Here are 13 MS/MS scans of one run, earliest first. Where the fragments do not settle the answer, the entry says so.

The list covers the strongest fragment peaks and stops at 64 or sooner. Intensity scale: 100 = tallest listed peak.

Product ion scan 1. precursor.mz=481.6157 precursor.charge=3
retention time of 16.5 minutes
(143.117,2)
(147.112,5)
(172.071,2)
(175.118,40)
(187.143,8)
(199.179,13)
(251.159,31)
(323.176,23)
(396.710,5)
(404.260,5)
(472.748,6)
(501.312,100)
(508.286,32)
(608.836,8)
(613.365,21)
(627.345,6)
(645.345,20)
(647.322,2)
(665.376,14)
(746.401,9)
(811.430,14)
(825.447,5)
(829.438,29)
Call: unassigned

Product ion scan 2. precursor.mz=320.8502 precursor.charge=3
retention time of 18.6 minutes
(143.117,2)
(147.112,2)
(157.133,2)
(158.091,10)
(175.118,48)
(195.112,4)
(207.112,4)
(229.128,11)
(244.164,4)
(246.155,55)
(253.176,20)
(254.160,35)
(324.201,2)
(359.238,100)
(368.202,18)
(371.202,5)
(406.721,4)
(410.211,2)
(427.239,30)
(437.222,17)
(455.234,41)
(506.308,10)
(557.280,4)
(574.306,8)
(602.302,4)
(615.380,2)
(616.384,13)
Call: RPNSFLAR
ID confidence: 95%
Error: -1.4 ppm
Assigned peaks: y3 = 359.24, y2 = 246.16, y1 = 175.12, b4 = 455.23, b2 = 254.16, a4 = 427.24, b3 = 368.20, b4-H2O = 437.22, y2-NH3 = 229.13, y1-NH3 = 158.09, y4 = 506.31, a5 = 574.31, b5 = 602.30

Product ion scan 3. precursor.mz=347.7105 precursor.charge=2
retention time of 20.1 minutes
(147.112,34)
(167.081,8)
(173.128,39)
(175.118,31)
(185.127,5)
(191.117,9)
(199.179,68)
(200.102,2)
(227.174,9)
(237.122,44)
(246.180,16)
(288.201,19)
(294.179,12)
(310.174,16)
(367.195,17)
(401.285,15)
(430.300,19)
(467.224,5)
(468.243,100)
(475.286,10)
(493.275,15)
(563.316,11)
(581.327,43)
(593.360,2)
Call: not identified

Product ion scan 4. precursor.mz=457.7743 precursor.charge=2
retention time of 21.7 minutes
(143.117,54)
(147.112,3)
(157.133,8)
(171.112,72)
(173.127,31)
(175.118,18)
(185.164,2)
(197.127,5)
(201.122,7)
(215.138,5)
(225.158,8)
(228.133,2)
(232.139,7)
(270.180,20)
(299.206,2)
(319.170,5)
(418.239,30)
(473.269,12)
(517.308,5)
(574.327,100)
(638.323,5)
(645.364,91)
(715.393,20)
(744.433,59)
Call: AVVAGVVSGR
ID confidence: 99%
Error: -0.5 ppm
Assigned peaks: y6 = 574.33, y7 = 645.36, b2 = 171.11, y8 = 744.43, a2 = 143.12, y4 = 418.24, b3 = 270.18, y1 = 175.12, y2 = 232.14, y5 = 517.31, y3 = 319.17, VAG internal = 228.13

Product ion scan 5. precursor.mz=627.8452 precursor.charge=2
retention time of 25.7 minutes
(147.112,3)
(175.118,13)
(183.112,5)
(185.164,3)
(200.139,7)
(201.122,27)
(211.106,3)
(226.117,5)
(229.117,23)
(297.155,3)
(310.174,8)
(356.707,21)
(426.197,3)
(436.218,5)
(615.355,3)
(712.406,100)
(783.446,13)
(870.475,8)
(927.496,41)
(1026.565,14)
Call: EVVGSAPGGGGIVR
ID confidence: 99%
Error: +2.4 ppm
Assigned peaks: y8 = 712.41, y11 = 927.50, a2 = 201.12, b2 = 229.12, y8++ = 356.71, y12 = 1026.57, y1 = 175.12, y9 = 783.45, y10 = 870.48, b3-H2O = 310.17, APG internal = 226.12, y7 = 615.36, b2-H2O = 211.11

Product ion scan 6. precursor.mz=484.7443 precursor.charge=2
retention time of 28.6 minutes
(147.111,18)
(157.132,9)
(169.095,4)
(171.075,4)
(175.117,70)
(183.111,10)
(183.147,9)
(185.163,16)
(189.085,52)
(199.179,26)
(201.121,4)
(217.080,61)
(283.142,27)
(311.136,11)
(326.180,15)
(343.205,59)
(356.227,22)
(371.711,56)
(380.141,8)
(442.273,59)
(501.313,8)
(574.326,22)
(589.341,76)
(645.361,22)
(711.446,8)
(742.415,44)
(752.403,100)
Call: SEYFVPAR
ID confidence: 90%
Error: -2.4 ppm
Assigned peaks: y6 = 752.40, y5 = 589.34, y1 = 175.12, b2 = 217.08, y3 = 343.21, y4 = 442.27, a2 = 189.09, YF-CO internal = 283.14, y3-NH3 = 326.18, YF internal = 311.14, b3 = 380.14, PA internal = 169.10

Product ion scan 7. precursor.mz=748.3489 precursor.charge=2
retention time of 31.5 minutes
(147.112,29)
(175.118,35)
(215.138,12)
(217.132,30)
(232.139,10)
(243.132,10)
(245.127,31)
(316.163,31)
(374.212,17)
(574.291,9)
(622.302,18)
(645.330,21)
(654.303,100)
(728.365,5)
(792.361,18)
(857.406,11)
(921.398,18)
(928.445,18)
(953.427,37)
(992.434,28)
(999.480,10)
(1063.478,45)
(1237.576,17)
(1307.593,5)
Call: unassigned

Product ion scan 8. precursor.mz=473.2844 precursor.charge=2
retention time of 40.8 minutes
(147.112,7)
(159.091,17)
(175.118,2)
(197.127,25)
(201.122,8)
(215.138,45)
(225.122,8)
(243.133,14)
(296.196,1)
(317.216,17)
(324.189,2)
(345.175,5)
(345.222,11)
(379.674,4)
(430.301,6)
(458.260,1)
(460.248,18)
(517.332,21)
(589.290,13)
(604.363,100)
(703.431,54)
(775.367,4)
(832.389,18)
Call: ELVSSLGLK
ID confidence: 98%
Error: -0.0 ppm
Assigned peaks: y6 = 604.36, y7 = 703.43, a2 = 215.14, y5 = 517.33, y3 = 317.22, b2 = 243.13, b2-H2O = 225.12, SL internal = 201.12, y1 = 147.11, y4 = 430.30, SSLG internal = 345.18, b3-H2O = 324.19

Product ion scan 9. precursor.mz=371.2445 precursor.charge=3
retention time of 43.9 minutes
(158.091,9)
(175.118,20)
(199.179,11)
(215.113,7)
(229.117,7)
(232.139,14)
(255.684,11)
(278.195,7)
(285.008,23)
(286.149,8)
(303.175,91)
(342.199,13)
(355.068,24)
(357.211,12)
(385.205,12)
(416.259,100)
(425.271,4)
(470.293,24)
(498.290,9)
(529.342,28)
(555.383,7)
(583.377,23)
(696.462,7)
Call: LKDLIIIAGR
ID confidence: 98%
Error: -0.7 ppm
Assigned peaks: y4 = 416.26, y3 = 303.18, y5 = 529.34, b4 = 470.29, b5 = 583.38, y1 = 175.12, y2 = 232.14, DLI internal = 342.20, b3 = 357.21, y1-NH3 = 158.09, y3-NH3 = 286.15, y2-NH3 = 215.11, b6 = 696.46, DL internal = 229.12, a5 = 555.38

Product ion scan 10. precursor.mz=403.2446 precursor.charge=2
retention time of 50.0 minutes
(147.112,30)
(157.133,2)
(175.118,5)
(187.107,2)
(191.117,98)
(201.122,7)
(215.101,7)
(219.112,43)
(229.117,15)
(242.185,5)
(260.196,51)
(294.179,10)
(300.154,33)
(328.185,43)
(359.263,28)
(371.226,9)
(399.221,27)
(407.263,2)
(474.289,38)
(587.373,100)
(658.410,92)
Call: unassigned

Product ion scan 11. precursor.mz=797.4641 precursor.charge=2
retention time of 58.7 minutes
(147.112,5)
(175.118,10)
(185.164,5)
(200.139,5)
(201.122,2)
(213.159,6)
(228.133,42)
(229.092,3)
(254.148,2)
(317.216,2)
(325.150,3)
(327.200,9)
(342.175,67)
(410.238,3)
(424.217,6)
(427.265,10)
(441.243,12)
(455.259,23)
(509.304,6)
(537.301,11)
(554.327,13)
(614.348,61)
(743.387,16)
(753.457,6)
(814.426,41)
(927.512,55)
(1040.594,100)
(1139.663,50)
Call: no peptide assigned

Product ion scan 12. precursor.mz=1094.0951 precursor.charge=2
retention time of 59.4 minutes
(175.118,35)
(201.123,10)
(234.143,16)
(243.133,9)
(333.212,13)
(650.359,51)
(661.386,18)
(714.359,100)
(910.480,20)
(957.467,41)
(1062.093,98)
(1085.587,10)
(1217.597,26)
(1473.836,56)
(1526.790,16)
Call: RPVM[+15.9949]VDPVYGSPLVSQLVSK
ID confidence: 90%
Error: -0.6 ppm
Assigned peaks: b6 = 714.36, precursor-CH4SO++ = 1062.09, y14 = 1473.84, b6-CH4SO = 650.36, b11 = 1217.60, b8 = 910.48, y6 = 661.39, y2 = 234.14, b14 = 1526.79, y3 = 333.21, precursor-NH3++ = 1085.59

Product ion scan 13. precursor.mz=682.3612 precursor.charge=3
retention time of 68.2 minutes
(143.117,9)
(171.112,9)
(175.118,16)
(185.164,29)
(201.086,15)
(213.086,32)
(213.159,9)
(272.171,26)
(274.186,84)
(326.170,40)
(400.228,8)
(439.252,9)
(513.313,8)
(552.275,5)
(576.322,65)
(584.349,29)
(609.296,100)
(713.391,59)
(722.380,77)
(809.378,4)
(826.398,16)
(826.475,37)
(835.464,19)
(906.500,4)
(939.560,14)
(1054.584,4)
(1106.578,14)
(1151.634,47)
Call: AVDNVNNVIAEAIIGYDVR
ID confidence: 99%
Error: +1.4 ppm
Assigned peaks: y5 = 609.30, y2 = 274.19, y6 = 722.38, VI-CO internal = 185.16, y7 = 835.46, y1 = 175.12, b8 = 826.40, AE internal = 201.09, y10 = 1106.58, b2 = 171.11, a2 = 143.12, VI internal = 213.16, y4 = 552.28, b8-NH3 = 809.38, y8 = 906.50

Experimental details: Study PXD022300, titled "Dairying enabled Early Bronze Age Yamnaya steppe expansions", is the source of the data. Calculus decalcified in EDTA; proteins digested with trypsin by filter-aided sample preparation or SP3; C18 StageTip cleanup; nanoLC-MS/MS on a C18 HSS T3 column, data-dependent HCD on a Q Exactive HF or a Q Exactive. Conditions of this sample: organism: Homo sapiens; material: dental calculus (ancient). Peptides were generated by digestion with trypsin. Mass spectrometer used: Q Exactive HF.